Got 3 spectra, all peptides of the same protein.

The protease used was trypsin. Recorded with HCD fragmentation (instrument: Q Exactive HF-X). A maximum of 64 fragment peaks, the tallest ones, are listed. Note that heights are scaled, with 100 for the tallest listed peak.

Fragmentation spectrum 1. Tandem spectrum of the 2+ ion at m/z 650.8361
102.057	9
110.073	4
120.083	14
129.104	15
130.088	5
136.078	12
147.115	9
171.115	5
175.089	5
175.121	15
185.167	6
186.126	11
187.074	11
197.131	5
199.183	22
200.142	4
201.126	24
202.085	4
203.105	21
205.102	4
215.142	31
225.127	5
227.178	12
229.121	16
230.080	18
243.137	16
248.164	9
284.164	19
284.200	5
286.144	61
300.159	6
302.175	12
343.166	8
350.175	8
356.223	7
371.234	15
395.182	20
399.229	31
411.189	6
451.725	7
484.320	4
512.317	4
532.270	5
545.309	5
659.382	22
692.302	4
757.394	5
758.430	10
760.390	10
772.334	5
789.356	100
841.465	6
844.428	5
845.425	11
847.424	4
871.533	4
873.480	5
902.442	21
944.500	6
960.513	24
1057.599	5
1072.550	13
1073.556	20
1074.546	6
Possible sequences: {"DLGLLPC(cam)GYHR": "high, 99%"}
Peak labels: y1 +R 175.121, y4 +GYH 532.270, y5 +C(cam) 692.302, y6 +P 789.356, y6²⁺ 395.182, y7 +L 902.442, y7²⁺ 451.725, y9 +GL 1072.550, b2 +DL 229.121, b3 +G 286.144, b4 +L 399.229, b5 +L 512.317, y6-NH3 772.334, a2 201.126, a4 371.234, a5 484.320, int(LG) 171.115, int(LL-CO) 199.183, int(LL) 227.178, int(LGL) 284.200, imm(H) 110.073, imm(Y) 136.078
Further peaks fit a co-eluting peptide: ELGEIVPSGAISK, charge 2, m/z 650.37; its peaks: y1 147.115, b2 243.137, b3 300.159, y7 659.382, y9 871.533, y11 1057.599

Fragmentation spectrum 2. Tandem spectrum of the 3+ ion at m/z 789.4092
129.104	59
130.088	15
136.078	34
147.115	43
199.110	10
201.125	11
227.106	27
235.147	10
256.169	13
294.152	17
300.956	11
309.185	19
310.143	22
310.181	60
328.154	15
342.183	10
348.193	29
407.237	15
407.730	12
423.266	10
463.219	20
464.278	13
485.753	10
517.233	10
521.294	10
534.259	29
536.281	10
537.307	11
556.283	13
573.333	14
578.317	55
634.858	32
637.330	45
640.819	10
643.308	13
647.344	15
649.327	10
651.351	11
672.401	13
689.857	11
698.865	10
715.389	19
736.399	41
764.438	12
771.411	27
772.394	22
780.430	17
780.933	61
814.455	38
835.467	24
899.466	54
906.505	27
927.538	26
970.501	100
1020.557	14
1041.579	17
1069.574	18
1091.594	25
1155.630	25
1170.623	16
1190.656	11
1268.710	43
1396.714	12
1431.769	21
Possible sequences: {"IKDIEENQPETVAYVTELM(ox)K": "high, 99%"}
Peak labels: y1 +K 147.115, y2 +M(ox) 294.152, y3 +L 407.237, y4 +E 536.281, y5 +T 637.330, y6 +V 736.399, y7 +Y 899.466, y9 +VA 1069.574, y10 +T 1170.623, b8 970.501, b8²⁺ 485.753, b11²⁺ +PET 649.327, b12 +V 1396.714, b12²⁺ 698.865, y1-H2O 129.104, y1-NH3 130.088, y5-CH4SO 573.333, y6-CH4SO 672.401, y7-CH4SO 835.467, y8-CH4SO 906.505, b12-H2O²⁺ 689.857, int(PET-H2O) 310.143, int(PET) 328.154, imm(Y) 136.078
Further peaks fit a co-eluting peptide: RDVSASVVLNNLYK, charge 2, m/z 789.45; its peaks: y2 310.181, y3 423.266, y4 537.307, y5 651.351, y6 764.438, b8 814.455, b9 927.538, b10 1041.579, b11 1155.630, b12 1268.710, b13 1431.769

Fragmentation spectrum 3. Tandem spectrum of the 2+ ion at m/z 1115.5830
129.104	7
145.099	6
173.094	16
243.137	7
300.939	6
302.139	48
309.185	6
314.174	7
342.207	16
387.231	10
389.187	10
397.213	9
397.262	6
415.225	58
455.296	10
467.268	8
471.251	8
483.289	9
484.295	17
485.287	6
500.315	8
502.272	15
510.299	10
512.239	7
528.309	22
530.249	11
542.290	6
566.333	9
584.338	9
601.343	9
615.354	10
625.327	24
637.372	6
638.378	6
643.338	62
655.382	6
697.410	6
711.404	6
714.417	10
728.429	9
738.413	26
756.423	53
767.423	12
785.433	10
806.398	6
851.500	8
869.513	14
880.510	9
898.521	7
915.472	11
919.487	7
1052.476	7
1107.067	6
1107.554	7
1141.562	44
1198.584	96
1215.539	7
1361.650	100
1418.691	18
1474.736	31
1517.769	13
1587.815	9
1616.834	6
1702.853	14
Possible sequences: {"TAELIDLIYGPESNTESHLK": "high, 99%"}
Peak labels: y3 +HLK 397.262, y4 +S 484.295, y8 915.472, y10 +PE 1141.562, y11 +G 1198.584, y12 +Y 1361.650, y13 +I 1474.736, y14 +L 1587.815, y15 +D 1702.853, b2 +TA 173.094, b3 +E 302.139, b4 +L 415.225, b5 +I 528.309, b6 +D 643.338, b7 +L 756.423, b8 +I 869.513, y1-H2O 129.104, y4-NH3 467.268, b4-H2O 397.213, b5-H2O 510.299, b6-H2O 625.327, b7-H2O 738.413, b8-H2O 851.500, a2 145.099, a4 387.231, a5 500.315, a7 728.429, parent-NH3²⁺ 1107.067, int(EL) 243.137, int(AEL) 314.174, int(LID) 342.207, int(LIDL) 455.296, int(ELID) 471.251
Further peaks fit a co-eluting peptide: IPYQLVVGDNEVEEASVTIR, charge 2, m/z 1116.10; its peaks: b4 502.272, b5 615.354, y13 1418.691, y14 1517.769, y15 1616.834

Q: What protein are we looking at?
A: 6-phospho-beta-glucosidase (RAK27_10785, A0AAW9JV47, Carnobacterium maltaromaticum).

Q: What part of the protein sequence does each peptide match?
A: TAELIDLIYGPESNTESHLK (218-237), DLGLLPCGYHR (251-261), IKDIEENQPETVAYVTELMK (443-462).

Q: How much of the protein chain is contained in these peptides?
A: The protein has 464 residues and they cover 51 of them (11%).